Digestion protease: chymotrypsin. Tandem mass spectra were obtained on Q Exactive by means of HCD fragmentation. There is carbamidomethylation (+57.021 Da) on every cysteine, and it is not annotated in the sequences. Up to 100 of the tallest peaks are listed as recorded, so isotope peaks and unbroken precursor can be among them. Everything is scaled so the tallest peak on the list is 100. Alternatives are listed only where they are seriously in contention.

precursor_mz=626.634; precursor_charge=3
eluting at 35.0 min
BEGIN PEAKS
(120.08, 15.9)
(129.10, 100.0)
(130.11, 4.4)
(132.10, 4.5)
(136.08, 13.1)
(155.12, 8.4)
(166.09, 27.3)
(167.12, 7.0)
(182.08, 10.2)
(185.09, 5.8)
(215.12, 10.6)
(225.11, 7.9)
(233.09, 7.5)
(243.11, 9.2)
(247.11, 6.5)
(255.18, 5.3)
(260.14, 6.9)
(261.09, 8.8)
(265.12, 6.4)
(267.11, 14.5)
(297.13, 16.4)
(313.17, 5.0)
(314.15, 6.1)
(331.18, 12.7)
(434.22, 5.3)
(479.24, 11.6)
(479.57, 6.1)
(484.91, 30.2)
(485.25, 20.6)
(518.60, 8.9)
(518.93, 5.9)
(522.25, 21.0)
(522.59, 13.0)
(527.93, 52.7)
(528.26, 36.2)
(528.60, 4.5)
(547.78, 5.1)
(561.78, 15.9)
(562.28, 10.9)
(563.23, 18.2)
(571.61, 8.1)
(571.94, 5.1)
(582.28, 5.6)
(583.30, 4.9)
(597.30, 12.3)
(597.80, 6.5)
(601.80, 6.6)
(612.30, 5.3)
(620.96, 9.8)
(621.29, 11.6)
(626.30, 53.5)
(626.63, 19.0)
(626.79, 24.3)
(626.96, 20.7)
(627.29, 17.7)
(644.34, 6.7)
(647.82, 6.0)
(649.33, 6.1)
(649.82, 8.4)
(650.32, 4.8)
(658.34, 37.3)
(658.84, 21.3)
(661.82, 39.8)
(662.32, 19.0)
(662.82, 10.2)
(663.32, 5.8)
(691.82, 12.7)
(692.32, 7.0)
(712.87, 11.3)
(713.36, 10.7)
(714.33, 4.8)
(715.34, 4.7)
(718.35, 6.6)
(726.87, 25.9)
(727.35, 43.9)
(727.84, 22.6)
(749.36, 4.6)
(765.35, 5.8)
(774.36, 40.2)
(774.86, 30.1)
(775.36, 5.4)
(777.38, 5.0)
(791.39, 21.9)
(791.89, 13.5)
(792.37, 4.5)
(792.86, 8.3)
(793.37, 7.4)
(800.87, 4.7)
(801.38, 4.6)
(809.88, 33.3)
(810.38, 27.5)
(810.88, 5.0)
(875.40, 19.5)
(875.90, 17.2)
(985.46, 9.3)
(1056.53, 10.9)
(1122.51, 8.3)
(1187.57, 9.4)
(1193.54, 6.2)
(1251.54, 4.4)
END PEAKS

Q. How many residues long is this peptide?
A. Length: 16 residues.

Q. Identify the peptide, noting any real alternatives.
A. KMAPSAEERTTIHEMF
Match confidence: very high, 99%

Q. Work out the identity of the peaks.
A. 120.08 (Imm-F), 166.09 (y1), 243.11 (b2-NH3), 260.14 (b2), 297.13 (y2), 313.17 (b3-H2O), 314.15 (b3-NH3), 331.18 (b3), 563.23 (y4), 582.28 (y9++), 601.80 (b11++), 620.96 (prec-NH3+++), 621.29 (prec-NH3+++ 13C), 626.63 (prec+++), 649.33 (b12-H2O++), 649.82 (b12-NH3++), 650.32 (b12-NH3++ 13C), 658.34 (b12++), 658.84 (b12++ 13C), 718.35 (b13-NH3++), 726.87 (b13++), 765.35 (y13-H2O++), 774.36 (y13++), 774.86 (y13++ 13C), 775.36 (y13++ 13C2), 791.39 (b14++), 791.89 (b14++ 13C), 800.87 (y14-H2O++), 801.38 (y14-H2O++ 13C), 809.88 (y14++), 810.38 (y14++ 13C), 810.88 (y14++ 13C2), 875.40 (y15++), 875.90 (y15++ 13C)